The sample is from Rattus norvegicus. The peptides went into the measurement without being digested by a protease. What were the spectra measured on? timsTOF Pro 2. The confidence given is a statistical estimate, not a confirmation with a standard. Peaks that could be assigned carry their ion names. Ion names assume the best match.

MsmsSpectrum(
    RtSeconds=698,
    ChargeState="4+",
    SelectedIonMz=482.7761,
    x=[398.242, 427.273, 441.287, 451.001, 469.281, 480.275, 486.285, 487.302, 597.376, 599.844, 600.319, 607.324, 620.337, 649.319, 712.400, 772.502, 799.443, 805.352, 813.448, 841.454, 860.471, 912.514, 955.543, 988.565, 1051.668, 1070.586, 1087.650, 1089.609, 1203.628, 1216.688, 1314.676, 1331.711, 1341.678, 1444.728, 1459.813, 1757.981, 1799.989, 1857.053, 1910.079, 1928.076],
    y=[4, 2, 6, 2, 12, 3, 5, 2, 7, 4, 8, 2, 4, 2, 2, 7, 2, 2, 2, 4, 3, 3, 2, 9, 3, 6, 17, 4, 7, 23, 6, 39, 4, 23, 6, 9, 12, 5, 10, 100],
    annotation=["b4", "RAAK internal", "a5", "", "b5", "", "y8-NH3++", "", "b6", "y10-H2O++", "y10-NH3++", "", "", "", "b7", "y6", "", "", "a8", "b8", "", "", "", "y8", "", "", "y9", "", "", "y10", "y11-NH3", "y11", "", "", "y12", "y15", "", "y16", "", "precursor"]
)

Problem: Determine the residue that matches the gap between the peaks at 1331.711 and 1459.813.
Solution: The observed gap, 128.102, agrees with the residue mass of lysine (K), 128.095.

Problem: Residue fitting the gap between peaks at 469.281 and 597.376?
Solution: Gap: 128.095 | Match: lysine (K) | Residue mass: 128.095

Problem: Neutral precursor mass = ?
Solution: Subtract 1.00728 from the m/z and multiply the result by 4: 1927.075 Da.

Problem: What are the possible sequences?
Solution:
#1 AVRAAKDEVSESRRLLK: 0.99

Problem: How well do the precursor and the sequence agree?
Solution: Using the theoretical m/z of 482.7814, one obtains an error of -10.9 ppm.

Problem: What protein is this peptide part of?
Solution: Neurofilament light polypeptide (Nefl, P19527), residues 298 to 314.

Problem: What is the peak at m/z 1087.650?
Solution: Assignment for m/z 1087.650: y9, i.e. the last 9 residues (VSESRRLLK), charge 1+.

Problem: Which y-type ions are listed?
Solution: y6, y8, y9, y10, y11, y12, y15 and y16.